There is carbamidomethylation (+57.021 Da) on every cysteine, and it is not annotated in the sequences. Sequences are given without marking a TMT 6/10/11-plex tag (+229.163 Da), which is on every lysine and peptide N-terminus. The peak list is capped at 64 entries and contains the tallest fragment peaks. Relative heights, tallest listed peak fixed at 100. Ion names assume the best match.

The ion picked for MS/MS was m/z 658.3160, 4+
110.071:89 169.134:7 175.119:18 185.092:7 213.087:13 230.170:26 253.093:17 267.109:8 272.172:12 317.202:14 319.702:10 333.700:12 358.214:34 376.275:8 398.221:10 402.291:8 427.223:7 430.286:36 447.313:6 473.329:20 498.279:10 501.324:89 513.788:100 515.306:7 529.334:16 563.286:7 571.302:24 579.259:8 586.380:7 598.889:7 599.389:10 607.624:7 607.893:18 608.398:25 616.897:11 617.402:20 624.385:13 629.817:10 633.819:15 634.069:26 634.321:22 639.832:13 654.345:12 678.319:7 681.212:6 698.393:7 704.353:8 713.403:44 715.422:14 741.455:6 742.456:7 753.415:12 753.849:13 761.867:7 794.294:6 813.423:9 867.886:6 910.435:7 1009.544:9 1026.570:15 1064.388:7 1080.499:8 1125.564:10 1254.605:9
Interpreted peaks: 175.12 = y_1; 272.17 = y_2; 515.31 = y_4; 715.42 = y_6; 358.21 = y_6^2; 1026.57 = y_9; 513.79 = y_9^2; 571.30 = y_10^2; 639.83 = y_11^2; 704.35 = y_12^2; 761.87 = y_13^2; 317.20 = b_1; 430.29 = b_2; 501.32 = b_3; 713.40 = b_5; 498.28 = y_4-NH3; 698.39 = y_6-NH3; 813.42 = y_7-NH3; 1009.54 = y_9-NH3; 910.44 = y_16-H3PO4^2; 1125.56 = b_9-H3PO4; 1254.61 = b_10-H3PO4; 753.85 = b_12-H3PO4^2; 402.29 = a_2; 473.33 = a_3; 633.82 = parent-H3PO4^4; 185.09 = internal-PD-CO; 213.09 = internal-PD; 253.09 = internal-HD; 267.11 = internal-EH; 110.07 = immonium H; 230.17 = tag ion; 634.07 = parent-H3PO4^4+i; 634.32 = parent-H3PO4^4+2i
Possible peptides:
#1 SLAPDLS[Phospho]DDEHDPVDSISRPR (confidence 99%)
Calculated monoisotopic mass: 2629.2224 Da; Matched intensity: 72%; Bond coverage: 13 of 20; Neutral mass: 2629.235 Da

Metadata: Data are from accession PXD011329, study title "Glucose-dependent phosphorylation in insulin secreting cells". Species: Rattus norvegicus. Recorded for this sample: strain: INS-1E; material: cell lysate; medium: Krebs-Ringer bicarbonate HEPES buffer; extract: TiO2 phosphopeptide-enriched; multiplexed conditions: high glucose 16.7 mM and low glucose 2.5 mM at 5, 30 and 60 min. Proteins were digested with trypsin. Mass spectrometer: LTQ Orbitrap Elite.